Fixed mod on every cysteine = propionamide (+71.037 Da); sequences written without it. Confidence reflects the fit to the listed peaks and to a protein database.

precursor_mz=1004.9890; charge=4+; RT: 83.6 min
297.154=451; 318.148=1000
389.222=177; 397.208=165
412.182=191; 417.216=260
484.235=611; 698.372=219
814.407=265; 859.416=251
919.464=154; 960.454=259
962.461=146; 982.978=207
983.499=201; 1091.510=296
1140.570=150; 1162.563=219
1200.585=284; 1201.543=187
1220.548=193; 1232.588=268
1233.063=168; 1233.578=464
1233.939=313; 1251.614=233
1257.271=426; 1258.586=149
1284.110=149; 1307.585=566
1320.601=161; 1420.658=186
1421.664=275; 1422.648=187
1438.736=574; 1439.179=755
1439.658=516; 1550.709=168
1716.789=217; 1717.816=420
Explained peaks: 397.21 (y3 +YSK) | 484.24 (y4 +S) | 698.37 (y6 +TI) | 1091.51 (y9 +MFD) | 1220.55 (y10 +E) | 1307.59 (y11 +S) | 1420.66 (y12 +I) | 1233.06 (y22^2+) | 1439.18 (y26^2+) | 1162.56 (y32^3+) | 1233.94 (y34^3+ +VD) | 318.15 (b3 +VM[+15.9949]A) | 417.22 (b4 +V) | 1140.57 (b11) | 389.22 (a4) | 297.15 (int. PAQ) | 1421.66 (y12 iso1)
Call: VM[+15.9949]AVDALVTSHPLTTPADEVNTPAQISEMFDTISYSK and a sodium ion in place of a proton (+21.982 Da), position not fixed by the fragments
Confidence in the match: 40%
Also possible: something else, 60%

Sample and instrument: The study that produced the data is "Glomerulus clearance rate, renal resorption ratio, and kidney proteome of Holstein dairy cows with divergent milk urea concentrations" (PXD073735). The specimen is from Bos taurus. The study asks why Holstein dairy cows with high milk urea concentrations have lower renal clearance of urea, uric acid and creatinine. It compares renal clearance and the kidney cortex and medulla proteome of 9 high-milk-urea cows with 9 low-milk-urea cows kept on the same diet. Conditions of this sample: strain: German Holstein; material: kidney cortex and medulla; medium: total mixed ration, 15% crude protein. Digestion: trypsin. Acquisition instrument: Q Exactive HF.